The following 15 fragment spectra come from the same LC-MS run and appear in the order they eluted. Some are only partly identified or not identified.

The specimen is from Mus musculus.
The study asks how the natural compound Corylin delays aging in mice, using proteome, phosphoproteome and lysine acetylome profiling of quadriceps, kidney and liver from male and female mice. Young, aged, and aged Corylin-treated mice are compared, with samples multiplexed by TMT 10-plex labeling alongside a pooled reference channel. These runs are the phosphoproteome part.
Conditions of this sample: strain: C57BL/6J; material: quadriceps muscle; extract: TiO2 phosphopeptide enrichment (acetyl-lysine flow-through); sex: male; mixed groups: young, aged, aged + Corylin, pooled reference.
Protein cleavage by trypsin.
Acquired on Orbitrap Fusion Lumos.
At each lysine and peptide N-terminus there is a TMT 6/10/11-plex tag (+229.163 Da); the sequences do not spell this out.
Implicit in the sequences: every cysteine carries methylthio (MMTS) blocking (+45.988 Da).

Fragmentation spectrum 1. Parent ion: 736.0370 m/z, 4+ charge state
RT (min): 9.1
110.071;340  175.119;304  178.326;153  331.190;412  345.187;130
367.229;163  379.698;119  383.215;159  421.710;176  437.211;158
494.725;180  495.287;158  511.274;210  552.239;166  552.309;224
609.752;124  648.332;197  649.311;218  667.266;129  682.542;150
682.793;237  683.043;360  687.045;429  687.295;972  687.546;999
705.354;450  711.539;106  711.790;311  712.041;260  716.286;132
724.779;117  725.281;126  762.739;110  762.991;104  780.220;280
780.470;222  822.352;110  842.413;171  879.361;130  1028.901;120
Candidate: HQGHS[Phospho]DDDDDDGVS[Phospho]TEHGHQAHR (likely); else HQGHS[Phospho]DDDDDDGVST[Phospho]EHGHQAHR (unlikely)
Same sequence; the site is what is uncertain.
Fragment matches under the best match: y1 175.119 | y3 383.215 | y4 511.274 | y5 648.332 | y6 705.354 | y7 842.413 | y7++ 421.710 | b1 367.229 | b2 495.287 | b3 552.309 | b4++ 345.187 | y12-H3PO4++ 649.311 | y16-H3PO4++ 879.361 | b5-H3PO4++ 379.698 | b6-H3PO4++ 437.211 | b7-H3PO4++ 494.725 | b8-H3PO4++ 552.239 | b9-H3PO4++ 609.752 | b10-H3PO4++ 667.266 | b11-H3PO4++ 724.779 | precursor-H3PO4++++ 711.539 | imm. H 110.071 | precursor-H3PO4++++ iso1 711.790 | precursor-H3PO4++++ iso2 712.041 | b11-H3PO4++ iso1 725.281

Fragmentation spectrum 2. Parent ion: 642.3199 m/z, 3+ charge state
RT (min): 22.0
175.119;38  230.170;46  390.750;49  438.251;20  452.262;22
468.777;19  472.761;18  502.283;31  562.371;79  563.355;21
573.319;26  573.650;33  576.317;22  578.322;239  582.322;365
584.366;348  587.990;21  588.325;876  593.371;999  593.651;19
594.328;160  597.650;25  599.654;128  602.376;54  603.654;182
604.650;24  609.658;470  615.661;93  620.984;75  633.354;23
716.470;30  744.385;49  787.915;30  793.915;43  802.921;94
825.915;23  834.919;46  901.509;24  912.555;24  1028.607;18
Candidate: GSQAGGGM[Oxidation]SS[Phospho]FKTR (possible); else GSQAGGGM[Oxidation]S[Phospho]SFKTR (unlikely)
Same sequence; the site is what is uncertain.
Fragment matches under the best match: y1 175.119 | y4++ 390.750 | b3 502.283 | b4 573.319 | b7 744.385 | y6-H3PO4++ 468.777 | precursor-H3PO4+++ 609.658 | precursor-CH4SO+++ 620.984 | intact tag 230.170

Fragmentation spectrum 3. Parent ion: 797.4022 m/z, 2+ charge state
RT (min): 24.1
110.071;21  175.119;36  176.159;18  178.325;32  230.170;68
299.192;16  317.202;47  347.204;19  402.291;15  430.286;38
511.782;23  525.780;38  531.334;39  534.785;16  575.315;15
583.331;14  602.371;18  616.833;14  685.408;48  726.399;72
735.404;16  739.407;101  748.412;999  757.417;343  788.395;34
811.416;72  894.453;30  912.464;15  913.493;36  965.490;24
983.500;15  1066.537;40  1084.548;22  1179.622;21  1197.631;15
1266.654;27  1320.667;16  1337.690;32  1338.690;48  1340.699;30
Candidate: SLTAT[Phospho]GGNHVTAR (probable)
Fragment matches: y1 175.119 | y3 347.204 | y5 583.331 | y8 811.416 | b1 317.202 | b2 430.286 | b3 531.334 | b4 602.371 | y9-H3PO4 894.453 | y10-H3PO4 965.490 | y11-H3PO4 1066.537 | y12-H3PO4 1179.622 | b5-H3PO4 685.408 | b8-H3PO4 913.493 | b9-H3PO4++ 525.780 | b10-H3PO4++ 575.315 | a2 402.291 | precursor-H3PO4++ 748.412 | precursor-H2O++ 788.395 | imm. H 110.071 | intact tag 230.170

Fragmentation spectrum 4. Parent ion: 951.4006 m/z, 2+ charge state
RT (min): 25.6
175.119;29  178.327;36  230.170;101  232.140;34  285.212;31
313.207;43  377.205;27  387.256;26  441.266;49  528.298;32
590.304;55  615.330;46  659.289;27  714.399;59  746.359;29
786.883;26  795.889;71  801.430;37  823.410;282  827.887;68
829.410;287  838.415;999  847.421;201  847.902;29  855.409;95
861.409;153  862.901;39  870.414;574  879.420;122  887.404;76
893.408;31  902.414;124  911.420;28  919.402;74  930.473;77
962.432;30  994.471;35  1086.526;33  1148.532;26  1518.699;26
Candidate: M[Oxidation]QSSVSES[Phospho]SFQM[Oxidation]GR (possible); else M[Oxidation]QSSVSESS[Phospho]FQM[Oxidation]GR (unlikely); else M[Oxidation]QSSVS[Phospho]ESSFQM[Oxidation]GR (unlikely); else M[Oxidation]QS[Phospho]SVSESSFQM[Oxidation]GR (unlikely)
Same sequence; the site is what is uncertain.
Fragment matches under the best match: y1 175.119 | y2 232.140 | b1 377.205 | b7 994.471 | y5-CH4SO 590.304 | b2-CH4SO 441.266 | b3-CH4SO 528.298 | b4-CH4SO 615.330 | b5-CH4SO 714.399 | b6-CH4SO 801.430 | b6-H2O 847.421 | b7-CH4SO 930.473 | precursor-H3PO4++ 902.414 | precursor-CH4SO++ 919.402 | intact tag 230.170

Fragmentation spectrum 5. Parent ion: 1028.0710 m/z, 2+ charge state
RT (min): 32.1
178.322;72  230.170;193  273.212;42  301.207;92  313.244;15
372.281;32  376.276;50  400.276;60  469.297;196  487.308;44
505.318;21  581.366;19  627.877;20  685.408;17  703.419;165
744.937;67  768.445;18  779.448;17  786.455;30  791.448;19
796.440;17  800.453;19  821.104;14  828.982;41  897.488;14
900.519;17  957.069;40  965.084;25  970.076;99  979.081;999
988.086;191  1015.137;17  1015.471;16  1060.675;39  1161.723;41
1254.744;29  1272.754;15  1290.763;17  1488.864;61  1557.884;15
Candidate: AVS[Phospho]PTETKPTEK (confident)
Fragment matches: y1 376.276 | y2 505.318 | y4 703.419 | y5 1060.675 | y6 1161.723 | y6++ 581.366 | y7 1290.763 | y9 1488.864 | y9++ 744.937 | b1 301.207 | b2 400.276 | y2-H2O 487.308 | y4-H2O 685.408 | y7-H2O 1272.754 | y10-H3PO4 1557.884 | y10-H3PO4++ 779.448 | y11-H3PO4++ 828.982 | b3-H3PO4 469.297 | b6-H3PO4 796.440 | b7-H3PO4 897.488 | b8-H3PO4 1254.744 | b8-H3PO4++ 627.877 | b11-H3PO4++ 791.448 | a1 273.212 | a2 372.281 | precursor-H3PO4++ 979.081 | int PTETK 786.455 | intact tag 230.170

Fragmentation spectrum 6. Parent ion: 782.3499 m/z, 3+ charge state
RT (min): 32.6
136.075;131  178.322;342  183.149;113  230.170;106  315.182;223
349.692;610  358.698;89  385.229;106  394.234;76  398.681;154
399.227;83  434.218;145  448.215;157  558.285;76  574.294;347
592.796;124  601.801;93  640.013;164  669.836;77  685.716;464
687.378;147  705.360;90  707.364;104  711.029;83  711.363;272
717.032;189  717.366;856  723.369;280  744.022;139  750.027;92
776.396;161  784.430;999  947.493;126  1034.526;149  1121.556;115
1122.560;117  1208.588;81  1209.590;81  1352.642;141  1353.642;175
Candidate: S[Phospho]RSSS[Phospho]VGSSSSYPISSAGPR (possible); else SRSS[Phospho]S[Phospho]VGSSSSYPISSAGPR (unlikely); else SRS[Phospho]SS[Phospho]VGSSSSYPISSAGPR (unlikely)
Same sequence; the site is what is uncertain.
Fragment matches under the best match: y6 574.294 | y7 687.378 | y8 784.430 | y9 947.493 | y10 1034.526 | y11 1121.556 | y12 1208.588 | y14 1352.642 | b4-H3PO4++ 315.182 | b5-H3PO4++ 398.681 | b6-H3PO4++ 448.215 | imm. Y 136.075 | intact tag 230.170 | y11 iso1 1122.560 | y12 iso1 1209.590 | y14 iso1 1353.642

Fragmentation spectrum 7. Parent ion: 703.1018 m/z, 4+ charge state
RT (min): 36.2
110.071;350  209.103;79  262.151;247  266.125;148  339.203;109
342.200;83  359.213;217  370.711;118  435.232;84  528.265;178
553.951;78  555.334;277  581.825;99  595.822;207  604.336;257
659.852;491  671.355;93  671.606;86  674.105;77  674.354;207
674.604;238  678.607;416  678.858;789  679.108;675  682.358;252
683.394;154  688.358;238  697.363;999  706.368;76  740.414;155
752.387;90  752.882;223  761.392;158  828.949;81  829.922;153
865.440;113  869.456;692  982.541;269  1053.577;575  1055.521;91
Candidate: EPVQGEIAHQPLQPTGPS[Phospho]SRESR (unlikely); else EPVQGEIAHQPLQPTGPSS[Phospho]RESR (unlikely); else EPVQGEIAHQPLQPT[Phospho]GPSSRESR (unlikely); else EPVQGEIAHQPLQPTGPSSRES[Phospho]R (unlikely)
Same sequence; the site is what is uncertain.
Fragment matches under the best match: y2 262.151 | b1 359.213 | b3 555.334 | b4 683.394 | b5 740.414 | b6 869.456 | b7 982.541 | b8 1053.577 | b9++ 595.822 | b10++ 659.852 | b13++ 828.949 | y10-H3PO4 1055.521 | y10-H3PO4++ 528.265 | y13-H3PO4++ 697.363 | y14-H3PO4++ 761.392 | y15-H3PO4++ 829.922 | y16-H3PO4++ 865.440 | precursor-H3PO4++++ 678.607 | int AH 209.103 | int HQ 266.125 | int QPL 339.203 | imm. H 110.071 | precursor-H3PO4++++ iso1 678.858 | precursor-H3PO4++++ iso2 679.108

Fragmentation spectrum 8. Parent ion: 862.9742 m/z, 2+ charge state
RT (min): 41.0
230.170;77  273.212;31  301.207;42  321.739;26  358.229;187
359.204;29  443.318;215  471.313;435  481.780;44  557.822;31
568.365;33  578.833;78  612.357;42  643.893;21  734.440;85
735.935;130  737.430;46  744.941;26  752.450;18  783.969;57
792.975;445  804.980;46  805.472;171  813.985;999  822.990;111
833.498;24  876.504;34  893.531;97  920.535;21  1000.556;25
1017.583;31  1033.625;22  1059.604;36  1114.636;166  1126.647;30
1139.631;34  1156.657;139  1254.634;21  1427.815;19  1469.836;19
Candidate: AGLPPS[Phospho]PALPRPSR (probable); else AGLPPSPALPRPS[Phospho]R (unlikely)
Same sequence; the site is what is uncertain.
Fragment matches under the best match: y3 359.204 | y5 612.357 | y8 893.531 | y11 1254.634 | b1 301.207 | b2 358.229 | b3 471.313 | b4 568.365 | y8-NH3 876.504 | y9-H3PO4++ 481.780 | y10-H3PO4 1059.604 | y11-H3PO4 1156.657 | y11-H3PO4++ 578.833 | b6-H3PO4 734.440 | a1 273.212 | a3 443.318 | precursor-H3PO4++ 813.985 | intact tag 230.170

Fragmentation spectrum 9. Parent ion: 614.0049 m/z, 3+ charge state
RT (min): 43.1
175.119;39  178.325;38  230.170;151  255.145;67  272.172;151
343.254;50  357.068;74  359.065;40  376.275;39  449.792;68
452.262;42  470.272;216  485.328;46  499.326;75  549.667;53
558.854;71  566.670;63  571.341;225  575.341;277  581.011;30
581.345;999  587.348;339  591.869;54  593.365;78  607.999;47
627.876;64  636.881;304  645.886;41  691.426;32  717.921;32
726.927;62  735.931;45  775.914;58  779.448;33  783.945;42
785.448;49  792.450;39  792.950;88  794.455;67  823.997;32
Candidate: LSSLEKSS[Phospho]PTPR (possible); else LSSLEKS[Phospho]SPTPR (unlikely)
Same sequence; the site is what is uncertain.
Fragment matches under the best match: y1 175.119 | y2 272.172 | y4 470.272 | b1 343.254 | b6++ 558.854 | y2-NH3 255.145 | y4-H2O 452.262 | b7-H2O++ 593.365 | b8-H3PO4++ 636.881 | b10-H3PO4++ 735.931 | b10-H2O++ 775.914 | precursor-H3PO4+++ 581.345 | precursor-H2O+++ 607.999 | intact tag 230.170

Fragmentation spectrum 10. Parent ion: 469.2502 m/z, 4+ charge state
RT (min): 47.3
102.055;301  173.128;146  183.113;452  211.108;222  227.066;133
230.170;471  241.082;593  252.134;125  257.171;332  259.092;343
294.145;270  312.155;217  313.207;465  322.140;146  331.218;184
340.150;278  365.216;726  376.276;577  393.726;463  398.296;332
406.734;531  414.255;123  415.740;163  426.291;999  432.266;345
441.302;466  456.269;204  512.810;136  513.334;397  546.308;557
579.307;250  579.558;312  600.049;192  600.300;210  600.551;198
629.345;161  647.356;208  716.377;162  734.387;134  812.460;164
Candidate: TTNTSLVTS[Phospho]FHK (probable); else TTNTSLVT[Phospho]SFHK (unlikely)
Same sequence; the site is what is uncertain.
Fragment matches under the best match: y1 376.276 | y2 513.334 | y2++ 257.171 | b1 331.218 | b2 432.266 | b3 546.308 | b4 647.356 | b5 734.387 | y4-H3PO4++ 365.216 | y5-H3PO4++ 415.740 | b2-H2O 414.255 | b4-H2O 629.345 | b5-H2O 716.377 | intact tag 230.170

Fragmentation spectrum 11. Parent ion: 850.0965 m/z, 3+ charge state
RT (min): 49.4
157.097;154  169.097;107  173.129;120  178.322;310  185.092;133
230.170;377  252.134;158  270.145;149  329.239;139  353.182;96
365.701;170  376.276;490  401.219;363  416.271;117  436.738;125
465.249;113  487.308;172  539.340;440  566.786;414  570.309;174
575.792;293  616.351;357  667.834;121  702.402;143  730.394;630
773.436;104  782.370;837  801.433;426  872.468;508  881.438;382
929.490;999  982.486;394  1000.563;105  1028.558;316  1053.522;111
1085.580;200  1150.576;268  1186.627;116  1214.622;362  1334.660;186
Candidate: VSAENAAGVGEPSPATVY[Phospho]YK (confident)
Fragment matches: y1 376.276 | y2 539.340 | y3 782.370 | y4 881.438 | y5 982.486 | y6 1053.522 | y7 1150.576 | y7++ 575.792 | y9 1334.660 | y9++ 667.834 | b1 329.239 | b2 416.271 | b3 487.308 | b4 616.351 | b5 730.394 | b6 801.433 | b7 872.468 | b8 929.490 | b9 1028.558 | b10 1085.580 | b11 1214.622 | y7-H2O++ 566.786 | a5 702.402 | a6 773.436 | a9 1000.563 | a11 1186.627 | int GV 157.097 | int PA 169.097 | int PS 185.092 | int PAT-H2O 252.134 | int PAT 270.145 | int PSPA 353.182 | intact tag 230.170

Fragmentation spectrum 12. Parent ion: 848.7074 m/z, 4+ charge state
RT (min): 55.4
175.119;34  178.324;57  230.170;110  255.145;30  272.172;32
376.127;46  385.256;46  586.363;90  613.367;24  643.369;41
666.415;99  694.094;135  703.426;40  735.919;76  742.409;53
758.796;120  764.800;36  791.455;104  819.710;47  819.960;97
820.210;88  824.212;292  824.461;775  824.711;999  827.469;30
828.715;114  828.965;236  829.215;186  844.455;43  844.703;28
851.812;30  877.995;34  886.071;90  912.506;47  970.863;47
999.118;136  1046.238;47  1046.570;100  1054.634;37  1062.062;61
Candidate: NAAGAISKPSDS[Phospho]TGPITAKDEVELPR (likely); else NAAGAISKPSDST[Phospho]GPITAKDEVELPR (unlikely)
Same sequence; the site is what is uncertain.
Fragment matches under the best match: y1 175.119 | y2 272.172 | y3 385.256 | y5 613.367 | y6 742.409 | y9++ 643.369 | y13++ 827.469 | y14++ 877.995 | b8++ 586.363 | b11++ 735.919 | y2-NH3 255.145 | y15-H3PO4++ 912.506 | y18-H3PO4++ 1062.062 | precursor-H3PO4++++ 824.212 | precursor-NH3++++ 844.455 | intact tag 230.170 | precursor-H3PO4++++ iso1 824.461 | precursor-H3PO4++++ iso2 824.711 | precursor-NH3++++ iso1 844.703

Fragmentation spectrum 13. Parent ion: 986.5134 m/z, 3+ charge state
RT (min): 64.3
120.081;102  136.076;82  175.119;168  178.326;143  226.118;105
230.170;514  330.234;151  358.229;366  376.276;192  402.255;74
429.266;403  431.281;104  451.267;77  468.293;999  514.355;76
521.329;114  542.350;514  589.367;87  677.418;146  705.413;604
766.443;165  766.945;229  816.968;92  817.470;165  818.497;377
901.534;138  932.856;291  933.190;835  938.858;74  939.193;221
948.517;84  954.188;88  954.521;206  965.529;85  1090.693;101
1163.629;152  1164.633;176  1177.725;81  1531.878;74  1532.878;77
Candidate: QALYLM[Oxidation]FDTPQESPVKS[Phospho]PPVR (probable)
Fragment matches: y1 175.119 | y4 468.293 | b1 358.229 | b2 429.266 | b3 542.350 | b4 705.413 | b5 818.497 | b6 965.529 | y4-NH3 451.267 | y8-H3PO4 1090.693 | y9-H3PO4 1177.725 | y9-H3PO4++ 589.367 | y12-H3PO4 1531.878 | y12-H3PO4++ 766.443 | y13-H3PO4++ 816.968 | b6-CH4SO 901.534 | b8-CH4SO 1163.629 | a1 330.234 | a3 514.355 | a4 677.418 | int PQ 226.118 | imm. F 120.081 | imm. Y 136.076 | intact tag 230.170 | y12-H3PO4++ iso1 766.945 | y13-H3PO4++ iso1 817.470 | b8-CH4SO iso1 1164.633 | y12-H3PO4 iso1 1532.878

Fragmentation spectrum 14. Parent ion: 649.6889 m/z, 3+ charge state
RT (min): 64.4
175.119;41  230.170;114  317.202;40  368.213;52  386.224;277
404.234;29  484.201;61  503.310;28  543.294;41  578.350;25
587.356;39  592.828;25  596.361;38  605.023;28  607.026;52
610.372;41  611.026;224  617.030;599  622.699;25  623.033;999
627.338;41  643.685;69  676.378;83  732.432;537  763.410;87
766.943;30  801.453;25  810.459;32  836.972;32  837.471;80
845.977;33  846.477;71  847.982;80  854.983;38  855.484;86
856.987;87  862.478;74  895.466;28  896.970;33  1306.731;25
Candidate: SS[Phospho]PFKVSPLSFGR (confident)
Fragment matches: y1 175.119 | y6 676.378 | y7 763.410 | y8 862.478 | y9++ 610.372 | y11++ 732.432 | b1 317.202 | b2 484.201 | b5++ 543.294 | b6++ 592.828 | y12-H3PO4++ 766.943 | b2-H3PO4 386.224 | b7-H3PO4++ 587.356 | b7-H2O++ 627.338 | precursor-H3PO4+++ 617.030 | precursor-H2O+++ 643.685 | intact tag 230.170

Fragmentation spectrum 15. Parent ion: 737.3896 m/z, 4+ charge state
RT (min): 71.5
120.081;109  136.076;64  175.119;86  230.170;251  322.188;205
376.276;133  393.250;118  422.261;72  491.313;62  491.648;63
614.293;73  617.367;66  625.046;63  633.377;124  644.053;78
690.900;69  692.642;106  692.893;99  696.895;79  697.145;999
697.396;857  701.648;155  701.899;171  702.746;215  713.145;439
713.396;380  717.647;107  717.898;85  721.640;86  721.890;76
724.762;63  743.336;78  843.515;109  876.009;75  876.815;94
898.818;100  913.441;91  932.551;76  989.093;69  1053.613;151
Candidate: M[Oxidation]KDFKVTGLT[Phospho]EGLEYEFR (possible); else M[Oxidation]KDFKVT[Phospho]GLTEGLEYEFR (unlikely)
Same sequence; the site is what is uncertain.
Fragment matches under the best match: y1 175.119 | y2 322.188 | y4 614.293 | y5 743.336 | y7 913.441 | b13-H3PO4++ 1053.613 | imm. F 120.081 | imm. Y 136.076 | intact tag 230.170